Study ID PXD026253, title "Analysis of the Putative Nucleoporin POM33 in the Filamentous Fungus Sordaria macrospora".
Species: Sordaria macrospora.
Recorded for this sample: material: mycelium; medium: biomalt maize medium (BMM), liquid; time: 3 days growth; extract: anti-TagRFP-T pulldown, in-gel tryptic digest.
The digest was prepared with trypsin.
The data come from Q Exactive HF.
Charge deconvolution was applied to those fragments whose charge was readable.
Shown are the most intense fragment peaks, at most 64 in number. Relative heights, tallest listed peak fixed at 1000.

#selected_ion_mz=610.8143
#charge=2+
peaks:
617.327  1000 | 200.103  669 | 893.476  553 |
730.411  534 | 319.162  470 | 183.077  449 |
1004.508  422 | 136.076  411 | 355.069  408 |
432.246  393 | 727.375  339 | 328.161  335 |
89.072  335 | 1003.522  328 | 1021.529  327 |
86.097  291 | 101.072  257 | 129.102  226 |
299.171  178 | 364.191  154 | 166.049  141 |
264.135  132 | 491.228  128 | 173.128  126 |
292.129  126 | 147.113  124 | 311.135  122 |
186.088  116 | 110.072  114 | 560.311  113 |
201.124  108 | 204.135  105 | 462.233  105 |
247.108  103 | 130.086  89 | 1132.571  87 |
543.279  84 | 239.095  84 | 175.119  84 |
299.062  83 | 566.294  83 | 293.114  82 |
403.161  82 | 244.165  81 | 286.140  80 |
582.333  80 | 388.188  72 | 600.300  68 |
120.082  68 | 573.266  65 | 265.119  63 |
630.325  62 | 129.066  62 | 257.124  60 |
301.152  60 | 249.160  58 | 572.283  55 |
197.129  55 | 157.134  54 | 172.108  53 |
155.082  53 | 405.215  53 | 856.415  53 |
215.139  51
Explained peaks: 147.113 -> y1 +K; 319.162 -> y2 +D[+57.0215]; 432.246 -> y3 +L; 560.311 -> y4 +Q; 617.327 -> y5 +G; 730.411 -> y6 +I; 893.476 -> y7 +Y; 1021.529 -> y8 +Q; 200.103 -> b2 +AQ; 328.161 -> b3 +Q; 491.228 -> b4 +Y; 129.102 -> y1-H2O; 130.086 -> y1-NH3; 301.152 -> y2-H2O; 543.279 -> y4-NH3; 600.300 -> y5-NH3; 1003.522 -> y8-H2O; 1004.508 -> y8-NH3; 1132.571 -> y9-NH3; 566.294 -> y9-H2O^2+; 183.077 -> b2-NH3; 311.135 -> b3-NH3; 172.108 -> a2; 186.088 -> internal GQ; 257.124 -> internal QQ; 264.135 -> internal QY-CO; 286.140 -> internal LD[+57.0215]; 292.129 -> internal QY; 299.171 -> internal IGQ; 405.215 -> internal QYI; 462.233 -> internal QYIG; 86.097 -> imm(L/I); 101.072 -> imm(Q); 136.076 -> imm(Y)
Matches:
* AQQYIGQLD[+57.0215]K, moderate, 75%